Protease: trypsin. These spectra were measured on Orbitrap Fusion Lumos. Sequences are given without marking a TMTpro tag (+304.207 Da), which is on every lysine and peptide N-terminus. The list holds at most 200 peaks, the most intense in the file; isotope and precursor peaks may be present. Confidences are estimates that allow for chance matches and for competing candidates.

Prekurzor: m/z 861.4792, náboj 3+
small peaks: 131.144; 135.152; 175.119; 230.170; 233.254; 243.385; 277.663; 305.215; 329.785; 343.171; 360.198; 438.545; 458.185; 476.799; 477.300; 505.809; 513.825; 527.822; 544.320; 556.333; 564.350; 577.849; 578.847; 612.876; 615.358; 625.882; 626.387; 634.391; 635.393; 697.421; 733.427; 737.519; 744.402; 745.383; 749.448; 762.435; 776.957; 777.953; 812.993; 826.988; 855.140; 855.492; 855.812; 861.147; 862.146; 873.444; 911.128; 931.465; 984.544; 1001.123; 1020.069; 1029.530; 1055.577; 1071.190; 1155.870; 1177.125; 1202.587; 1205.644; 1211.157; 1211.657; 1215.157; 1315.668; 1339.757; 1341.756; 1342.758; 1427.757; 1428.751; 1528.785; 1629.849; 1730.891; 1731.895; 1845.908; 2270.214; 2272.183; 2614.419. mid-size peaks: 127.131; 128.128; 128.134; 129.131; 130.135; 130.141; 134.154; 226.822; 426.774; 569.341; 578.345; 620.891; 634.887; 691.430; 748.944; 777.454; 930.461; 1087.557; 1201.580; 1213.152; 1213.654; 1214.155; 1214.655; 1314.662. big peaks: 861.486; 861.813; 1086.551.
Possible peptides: {"KDTTTIIDGVGEEAAIQGR": "99%"}
Mods: only the fixed ones | Intensity explained: 58% | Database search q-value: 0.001 | Measured neutral mass: 2581.416 Da | Peptide ends: one end was not made by the enzyme | Order not fixed by the main ion series: Q17-G18
Peak labels: tag reporter at 127.131, tag reporter at 128.128, tag reporter at 128.134, tag reporter at 129.131, tag reporter at 130.135, tag reporter at 130.141, tag reporter at 131.144, tag reporter at 134.154, tag reporter at 135.152, y1 at 175.119, whole tag at 305.215, y3-NH3 at 343.171, y3 at 360.198, b2(2+) at 426.774, b3(2+) at 477.300, b4(2+) at 527.822, y5 at 544.320, b5-H2O(2+) at 569.341, b5(2+) at 578.345, b5(2+) iso1 at 578.847, y6 at 615.358, b6-H2O(2+) at 625.882, b6-H2O(2+) iso1 at 626.387, b6(2+) at 634.887, b6(2+) iso1 at 635.393, b7(2+) at 691.430, b1 at 737.519, y7 at 744.402, b8(2+) at 748.944, b8(2+) iso1 at 749.448, b9(2+) at 777.454, b9(2+) iso1 at 777.953, b10(2+) at 826.988, b11(2+) at 855.492, prec-NH3(3+) at 855.812, y8 at 873.444, y9 at 930.461, y9 iso1 at 931.465, b13(2+) at 984.544, b14(2+) at 1020.069, y10 at 1029.530, b15(2+) at 1055.577, y11 at 1086.551, y11 iso1 at 1087.557, y12 at 1201.580, y12 iso1 at 1202.587, y13 at 1314.662, y13 iso1 at 1315.668, y14 at 1427.757, y14 iso1 at 1428.751, y15 at 1528.785, y16 at 1629.849, y17 at 1730.891, y17 iso1 at 1731.895, y18 at 1845.908